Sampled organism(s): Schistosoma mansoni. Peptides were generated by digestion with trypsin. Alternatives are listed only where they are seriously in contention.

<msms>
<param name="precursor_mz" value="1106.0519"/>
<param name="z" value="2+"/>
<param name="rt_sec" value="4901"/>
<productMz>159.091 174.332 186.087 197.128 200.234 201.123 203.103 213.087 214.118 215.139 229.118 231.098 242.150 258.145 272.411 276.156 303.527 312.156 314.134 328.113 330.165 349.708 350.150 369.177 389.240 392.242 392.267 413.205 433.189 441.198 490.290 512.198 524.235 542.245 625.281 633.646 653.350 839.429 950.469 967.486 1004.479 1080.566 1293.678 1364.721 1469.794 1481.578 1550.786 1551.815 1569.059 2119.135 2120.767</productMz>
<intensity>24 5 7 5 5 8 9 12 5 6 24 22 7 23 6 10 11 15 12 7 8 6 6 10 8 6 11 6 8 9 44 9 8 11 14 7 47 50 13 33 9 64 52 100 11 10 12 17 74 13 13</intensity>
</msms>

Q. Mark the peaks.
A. 159.091 imm(W), 186.087 int AN, 197.128 int TI-18, 201.123 a2, 203.103 int TT, 213.087 int TE-18, 214.118 int NV, 215.139 int TI, 229.118 b2, 231.098 int TE, 242.150 int LQ, 258.145 y2-18, 276.156 y2, 312.156 b3-18, 330.165 b3, 350.150 int WY, 389.240 y3, 433.189 int TETT, 441.198 b4-18, 490.290 y4, 542.245 b5-18, 653.350 y5, 839.429 y6, 950.469 y7-17, 967.486 y7, 1080.566 y8, 1293.678 y10, 1364.721 y11, 1550.786 y12

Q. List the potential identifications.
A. LDTETTWANVLQWYTIEK
Match probability: 0.99